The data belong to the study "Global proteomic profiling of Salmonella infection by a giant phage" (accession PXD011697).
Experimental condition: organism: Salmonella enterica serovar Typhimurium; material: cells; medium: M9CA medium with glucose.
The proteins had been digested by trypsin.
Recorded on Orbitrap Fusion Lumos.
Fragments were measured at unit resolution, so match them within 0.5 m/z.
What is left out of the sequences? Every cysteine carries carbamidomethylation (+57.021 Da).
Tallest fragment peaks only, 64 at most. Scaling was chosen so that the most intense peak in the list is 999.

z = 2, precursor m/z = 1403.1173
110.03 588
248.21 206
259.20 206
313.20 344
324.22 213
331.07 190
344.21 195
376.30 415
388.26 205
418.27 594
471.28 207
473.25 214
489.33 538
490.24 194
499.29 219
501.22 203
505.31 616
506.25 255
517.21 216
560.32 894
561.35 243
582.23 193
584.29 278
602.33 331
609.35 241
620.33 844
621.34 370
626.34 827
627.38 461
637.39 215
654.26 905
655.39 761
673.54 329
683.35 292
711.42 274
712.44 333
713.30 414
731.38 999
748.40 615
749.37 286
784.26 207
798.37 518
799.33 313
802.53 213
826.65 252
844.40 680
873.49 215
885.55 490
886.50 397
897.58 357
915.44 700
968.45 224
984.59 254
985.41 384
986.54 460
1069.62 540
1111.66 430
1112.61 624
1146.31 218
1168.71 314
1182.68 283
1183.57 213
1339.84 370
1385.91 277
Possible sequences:
1. GGSEWHGSWNTYFNAPEHKDEGATK: secure, 99%
Precursor error: -0.5 ppm
Matched intensity: 40%
Bonds covered: 14 of 24
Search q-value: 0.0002
Observed mass: 2804.220 Da
Ion assignments:
  110.03 imm H
  248.21 y2
  313.20 b4-H2O
  331.07 b4
  376.30 y4
  499.29 b5-H2O
  505.31 y5
  506.25 y5 isotope
  517.21 b5
  620.33 y6
  621.34 y6 isotope
  626.34 a6
  654.26 b6
  683.35 a7
  711.42 b7
  748.40 y7
  749.37 y7 isotope
  798.37 b8
  799.33 b8 isotope
  885.55 y8
  984.59 b9
  1111.66 y10
  1182.68 y11
  1183.57 y11 isotope